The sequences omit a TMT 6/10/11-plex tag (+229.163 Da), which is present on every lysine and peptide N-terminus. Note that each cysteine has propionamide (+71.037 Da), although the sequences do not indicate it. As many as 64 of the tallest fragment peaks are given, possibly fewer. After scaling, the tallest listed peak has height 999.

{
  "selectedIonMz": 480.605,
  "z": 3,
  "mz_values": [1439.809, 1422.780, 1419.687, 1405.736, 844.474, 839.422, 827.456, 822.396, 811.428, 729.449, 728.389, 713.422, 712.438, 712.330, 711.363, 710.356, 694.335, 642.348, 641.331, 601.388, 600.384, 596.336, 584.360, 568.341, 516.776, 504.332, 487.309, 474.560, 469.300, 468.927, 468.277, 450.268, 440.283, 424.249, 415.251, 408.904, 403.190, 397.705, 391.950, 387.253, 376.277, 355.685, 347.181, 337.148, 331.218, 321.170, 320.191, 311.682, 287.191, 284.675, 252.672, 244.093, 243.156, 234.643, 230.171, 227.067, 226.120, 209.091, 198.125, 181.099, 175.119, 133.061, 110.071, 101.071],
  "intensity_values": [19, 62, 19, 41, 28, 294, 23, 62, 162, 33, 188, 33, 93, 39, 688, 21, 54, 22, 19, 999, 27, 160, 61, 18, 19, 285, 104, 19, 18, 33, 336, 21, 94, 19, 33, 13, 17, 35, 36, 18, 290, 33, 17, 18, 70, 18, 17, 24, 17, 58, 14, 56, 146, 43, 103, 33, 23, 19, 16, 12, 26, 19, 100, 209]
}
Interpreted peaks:
mz,ion
101.07,Q immonium
110.07,H immonium
198.13,int. QP-CO
226.12,int. QP
230.17,tag ion
234.64,b2++
244.09,int. QD
252.67,y2++
331.22,b1+
347.18,b4-H2O++
376.28,y1+
440.28,a2+
450.27,b2-H2O+
468.28,b2+
487.31,y2-NH3+
504.33,y2+
568.34,a3+
584.36,y3-NH3+
596.34,b3+
601.39,y3+
694.34,b4-NH3+
711.36,b4+
729.45,y4+
811.43,a5+
822.40,b5-NH3+
839.42,b5+
844.47,y5+
1439.81,parent+
Best candidate: THQDQPQK
Est. probability: 99%
Alternative assignments: none close
Mods: only the fixed ones; Molecular formula: C56[13C]8H104N16[15N]2O19; Calculated mass: 1438.7934 Da; Bond coverage: 7 of 7; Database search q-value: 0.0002; Observed mass: 1438.793 Da; Residues whose order the peaks leave open: none

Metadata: The sample under study is from Mus musculus. Sample details: material: brain myelin; mixed conditions: wild type and FA2H knockout at 6, 13 and 17 months. The digesting enzyme was trypsin. Mass spectrometer used: LTQ Orbitrap Velos. Charge deconvolution was applied to those fragments whose charge was readable.